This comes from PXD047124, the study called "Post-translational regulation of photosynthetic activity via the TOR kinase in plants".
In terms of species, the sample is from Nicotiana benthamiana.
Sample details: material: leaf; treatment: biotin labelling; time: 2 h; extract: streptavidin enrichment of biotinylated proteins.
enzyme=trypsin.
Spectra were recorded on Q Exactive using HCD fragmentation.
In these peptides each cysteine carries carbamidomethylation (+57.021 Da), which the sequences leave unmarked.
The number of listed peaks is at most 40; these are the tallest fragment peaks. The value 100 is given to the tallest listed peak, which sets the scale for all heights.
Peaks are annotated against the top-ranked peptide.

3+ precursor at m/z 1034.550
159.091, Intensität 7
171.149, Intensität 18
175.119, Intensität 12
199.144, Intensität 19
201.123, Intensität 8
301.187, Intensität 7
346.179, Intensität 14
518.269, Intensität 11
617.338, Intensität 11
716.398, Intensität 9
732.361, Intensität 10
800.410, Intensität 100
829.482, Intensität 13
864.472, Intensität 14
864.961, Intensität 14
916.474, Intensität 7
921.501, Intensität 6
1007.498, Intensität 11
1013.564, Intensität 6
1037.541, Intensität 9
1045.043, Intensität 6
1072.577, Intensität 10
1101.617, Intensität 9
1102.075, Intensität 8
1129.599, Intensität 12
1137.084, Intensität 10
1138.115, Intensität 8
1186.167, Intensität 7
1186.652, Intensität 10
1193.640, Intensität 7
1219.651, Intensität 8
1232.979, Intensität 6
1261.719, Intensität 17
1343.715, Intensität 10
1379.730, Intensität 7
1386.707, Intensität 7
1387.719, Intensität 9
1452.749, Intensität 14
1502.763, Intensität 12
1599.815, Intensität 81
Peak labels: 171.149 is a2; 175.119 is y1; 199.144 is b2; 346.179 is b3; 518.269 is y5; 617.338 is y6; 716.398 is y7; 732.361 is b7; 800.410 is y16^2; 829.482 is y8; 916.474 is b9; 1072.577 is y11; 1137.084 is b22^2; 1193.640 is b23^2; 1219.651 is y12; 1502.763 is y15; 1599.815 is y16
Candidate: VVM[Oxidation]ASDLLALTMLKPPGEFGADIVVGSAQR
Probability: 80%
Not ruled out: VVMASDLLALTM[Oxidation]LKPPGEFGADIVVGSAQR (prob. 10%)
The doubt is over which residue is modified.
Measured neutral mass: 3100.628 Da